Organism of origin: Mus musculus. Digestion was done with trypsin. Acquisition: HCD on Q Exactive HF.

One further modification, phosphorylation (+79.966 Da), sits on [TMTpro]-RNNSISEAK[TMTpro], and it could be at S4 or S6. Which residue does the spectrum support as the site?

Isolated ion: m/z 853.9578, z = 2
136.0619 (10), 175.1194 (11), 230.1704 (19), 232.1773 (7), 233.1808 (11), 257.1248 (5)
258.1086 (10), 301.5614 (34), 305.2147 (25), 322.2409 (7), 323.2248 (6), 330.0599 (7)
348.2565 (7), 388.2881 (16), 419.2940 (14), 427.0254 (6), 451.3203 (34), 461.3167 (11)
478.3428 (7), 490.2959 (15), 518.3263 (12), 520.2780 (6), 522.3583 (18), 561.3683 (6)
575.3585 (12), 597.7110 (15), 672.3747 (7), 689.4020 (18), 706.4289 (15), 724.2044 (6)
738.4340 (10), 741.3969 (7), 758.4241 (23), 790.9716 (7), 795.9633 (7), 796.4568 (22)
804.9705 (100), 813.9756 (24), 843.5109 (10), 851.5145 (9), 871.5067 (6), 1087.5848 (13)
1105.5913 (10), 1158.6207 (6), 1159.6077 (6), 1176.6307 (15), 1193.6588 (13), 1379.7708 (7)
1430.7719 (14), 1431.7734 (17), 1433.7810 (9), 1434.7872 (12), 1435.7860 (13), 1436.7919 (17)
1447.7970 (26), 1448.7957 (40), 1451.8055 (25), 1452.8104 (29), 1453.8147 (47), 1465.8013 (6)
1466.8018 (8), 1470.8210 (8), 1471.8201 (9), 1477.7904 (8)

ion(s): y4 at 738.4340 and y5 at 851.5145 | fits: S4 | does not fit: S6. Localized to S4: [TMTpro]-RNNS[Phospho]ISEAK[TMTpro].

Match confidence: confident, 99%
What each peak is: 305.2147 = intact tag; 451.3203 = y1; 461.3167 = b1; 522.3583 = y2; 575.3585 = b2; 672.3747 = b3-NH3; 689.4020 = b3; 738.4340 = y4; 758.4241 = b4-H3PO4; 804.9705 = precursor-H3PO4++; 851.5145 = y5; 871.5067 = b5-H3PO4; 1087.5848 = b7-H3PO4; 1158.6207 = b8-H3PO4